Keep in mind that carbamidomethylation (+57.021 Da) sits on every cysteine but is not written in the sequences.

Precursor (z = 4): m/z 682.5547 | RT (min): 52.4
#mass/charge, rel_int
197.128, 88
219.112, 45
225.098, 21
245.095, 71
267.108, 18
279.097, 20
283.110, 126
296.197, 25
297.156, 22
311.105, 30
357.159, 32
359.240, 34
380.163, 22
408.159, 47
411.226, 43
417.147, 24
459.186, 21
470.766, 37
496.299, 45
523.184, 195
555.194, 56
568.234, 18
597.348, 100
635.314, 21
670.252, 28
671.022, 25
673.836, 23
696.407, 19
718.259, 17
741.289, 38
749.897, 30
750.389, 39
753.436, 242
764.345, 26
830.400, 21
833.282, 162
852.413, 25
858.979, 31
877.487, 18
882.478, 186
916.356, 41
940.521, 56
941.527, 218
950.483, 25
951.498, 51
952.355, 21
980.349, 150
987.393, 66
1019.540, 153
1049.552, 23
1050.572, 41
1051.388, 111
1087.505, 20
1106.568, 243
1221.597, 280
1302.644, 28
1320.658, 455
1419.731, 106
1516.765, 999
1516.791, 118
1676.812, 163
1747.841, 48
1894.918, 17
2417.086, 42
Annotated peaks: PV internal = 197.128, FA internal = 219.112, SH internal = 225.098, PM[Oxidation] internal = 245.095, HE internal = 267.108, YD internal = 279.097, a2 = 283.110, PVV internal = 296.197, b2 = 311.105, CPV internal = 357.159, y3 = 359.240, a3 = 380.163, b3 = 408.159, PVVD internal = 411.226, y4 = 496.299, PM[Oxidation]YD internal = 523.184, b4 = 555.194, y5 = 597.348, PVVDSH internal = 635.314, PM[Oxidation]YDF internal = 670.252, y6 = 696.407, b5 = 718.259, PM[Oxidation]YDFA internal = 741.289, y14-H2O^2 = 749.897, y14-NH3^2 = 750.389, y7 = 753.436, y15-NH3^2 = 830.400, b6 = 833.282, y8 = 882.478, b7-CH4SO = 916.356, a7 = 952.355, b7 = 980.349, b8-CH4SO = 987.393, y9 = 1019.540, b8 = 1051.388, y10 = 1106.568, y11 = 1221.597, y12-H2O = 1302.644, y12 = 1320.658, y13 = 1419.731, y14 = 1516.791, y15 = 1676.812, y16 = 1747.841, y17 = 1894.918, y21 = 2417.086
Candidates, best first:
1) M[Oxidation]YPM[Oxidation]YDFACPVVDSHEGVTHALR 99%
PTMs: oxidation on M1 and oxidation on M4; Formula: C119H175N31O37S3; Mass error: -1.1 ppm; Share of listed intensity explained: 69%; Cleavages seen: 19 of 22; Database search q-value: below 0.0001; From protein: glutamate--tRNA ligase (SMACR_05130, A0A8S8ZMM9); Neutral mass: 2726.190 Da

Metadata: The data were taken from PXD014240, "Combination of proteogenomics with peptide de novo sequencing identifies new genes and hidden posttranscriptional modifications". Sample species: Sordaria macrospora. Sample conditions: strain: R19027 (wild type); genotype: wild type; genome: PRJNA391581; material: mycelium; time: 7 days; medium: BMM liquid medium; method: trypsin digestion, pH 8. The digestion used trypsin.